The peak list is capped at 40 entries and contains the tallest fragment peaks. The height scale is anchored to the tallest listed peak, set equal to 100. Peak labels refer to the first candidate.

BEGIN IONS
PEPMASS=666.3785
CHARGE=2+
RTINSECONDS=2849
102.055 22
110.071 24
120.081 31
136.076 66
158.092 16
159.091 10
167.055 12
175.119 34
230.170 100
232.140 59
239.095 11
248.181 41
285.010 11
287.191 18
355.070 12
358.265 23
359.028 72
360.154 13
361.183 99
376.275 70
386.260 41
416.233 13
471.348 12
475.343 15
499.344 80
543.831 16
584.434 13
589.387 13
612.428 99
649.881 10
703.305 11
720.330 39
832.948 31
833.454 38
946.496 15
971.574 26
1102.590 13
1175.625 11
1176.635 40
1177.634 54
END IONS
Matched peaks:
m/z 175.119: y1 +R
m/z 232.140: y2 +G
m/z 361.183: y3 +E
m/z 720.330: y6 +PFD
m/z 946.496: y8 +LI
m/z 287.191: b1 +[+229.1629]-G
m/z 386.260: b2 +V
m/z 499.344: b3 +L
m/z 612.428: b4 +I
m/z 971.574: b7 +PFD
m/z 158.092: y1-NH3
m/z 703.305: y6-NH3
m/z 358.265: a2
m/z 471.348: a3
m/z 584.434: a4
m/z 360.154: PFD internal
m/z 102.055: immonium E
m/z 120.081: immonium F
m/z 230.170: whole tag
Rank 1: [+229.1629]-GVLIPFDEGR
P(correct): 0.99
Mods: a TMT 6/10/11-plex tag on the N-terminus
Bond coverage: 7 of 9
Precursor neutral mass: 1330.742 Da
Peptide ends: one end was not made by the enzyme
Residues the ladder does not order: P5-D7

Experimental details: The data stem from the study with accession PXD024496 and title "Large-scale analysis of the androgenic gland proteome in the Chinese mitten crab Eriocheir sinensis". Sampled organism(s): Eriocheir sinensis. Proteome profiling of the androgenic gland of the Chinese mitten crab, part of a genome project that combined multiple omics to study sexual development. Androgenic gland samples from three crabs were analysed with no experimental groups. Sample details: material: androgenic gland. The protein sample was treated with trypsin for digestion. Setup: Q Exactive HF, HCD.